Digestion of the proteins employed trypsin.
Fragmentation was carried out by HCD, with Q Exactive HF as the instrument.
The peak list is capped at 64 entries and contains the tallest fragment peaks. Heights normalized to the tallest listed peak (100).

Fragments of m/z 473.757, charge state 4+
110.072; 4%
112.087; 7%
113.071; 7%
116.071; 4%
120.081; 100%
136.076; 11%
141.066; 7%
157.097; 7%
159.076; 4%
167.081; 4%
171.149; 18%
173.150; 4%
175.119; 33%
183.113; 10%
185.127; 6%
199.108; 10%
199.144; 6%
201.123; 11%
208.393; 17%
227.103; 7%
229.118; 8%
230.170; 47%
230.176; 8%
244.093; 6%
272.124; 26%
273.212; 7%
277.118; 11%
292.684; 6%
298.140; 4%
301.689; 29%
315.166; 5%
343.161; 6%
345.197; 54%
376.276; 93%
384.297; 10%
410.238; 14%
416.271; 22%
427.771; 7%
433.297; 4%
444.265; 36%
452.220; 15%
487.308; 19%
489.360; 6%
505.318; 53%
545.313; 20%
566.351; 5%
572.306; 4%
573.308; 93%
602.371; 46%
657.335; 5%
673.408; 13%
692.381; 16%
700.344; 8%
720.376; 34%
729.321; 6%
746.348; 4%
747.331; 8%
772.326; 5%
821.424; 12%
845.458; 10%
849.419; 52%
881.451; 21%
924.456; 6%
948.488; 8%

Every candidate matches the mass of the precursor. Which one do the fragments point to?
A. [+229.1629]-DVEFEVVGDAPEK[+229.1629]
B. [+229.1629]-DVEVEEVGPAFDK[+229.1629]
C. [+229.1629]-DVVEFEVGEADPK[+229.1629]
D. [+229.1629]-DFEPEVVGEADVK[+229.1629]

Answer: A

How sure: firm
Interpreted peaks: 120.081: imm F, 157.097: internal VG, 171.149: internal VV-CO, 199.108: internal PE-CO, 199.144: internal VV, 201.123: internal VE-CO, 227.103: internal PE, 229.118: internal VE, 230.170: cleaved tag, 244.093: internal GDA, 272.124: internal VGD, 277.118: internal EF, 292.684: y3-H2O++, 298.140: internal APE, 301.689: y3++, 343.161: internal VGDA, 345.197: b1, 376.276: y1, 416.271: a2, 444.265: b2, 487.308: y2-H2O, 505.318: y2, 545.313: a3, 573.308: b3, 602.371: y3, 673.408: y4, 692.381: a4, 720.376: b4, 821.424: a5, 845.458: y6, 849.419: b5, 948.488: b6